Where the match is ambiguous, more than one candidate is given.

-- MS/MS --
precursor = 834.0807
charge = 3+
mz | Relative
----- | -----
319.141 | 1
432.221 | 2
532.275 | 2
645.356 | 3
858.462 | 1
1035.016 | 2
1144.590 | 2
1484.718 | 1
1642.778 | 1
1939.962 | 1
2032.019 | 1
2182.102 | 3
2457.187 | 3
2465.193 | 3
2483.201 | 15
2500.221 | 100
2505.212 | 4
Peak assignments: 319.141 b3+, 432.221 b4+, 1035.016 y19++, 2182.102 y20+, 2500.221 parent+
Proposed peptide: NGFIQSLKDDPSQSTNVLGEAKK with an aluminium ion in place of three protons (+23.958 Da) (unlocalised)
Chance of being right: 40%
Lower-ranked matches: none of these, probability 60%

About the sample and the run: Derived from Homo sapiens. The study asks how hypoxia promotes glycolysis beyond HIF-1-driven transcription of glycolytic enzymes. Rate-limiting glycolytic enzymes were immunoprecipitated from Caco-2 intestinal epithelial cells kept in normoxia or hypoxia (1% O2), and their interactomes were analysed by mass spectrometry. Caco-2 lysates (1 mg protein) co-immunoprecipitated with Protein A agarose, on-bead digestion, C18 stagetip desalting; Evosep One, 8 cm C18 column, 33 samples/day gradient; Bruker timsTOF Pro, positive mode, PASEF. Sample conditions: strain: Caco-2; material: cells. The sample was digested using trypsin. Note that fragments of known charge are reported as if singly charged.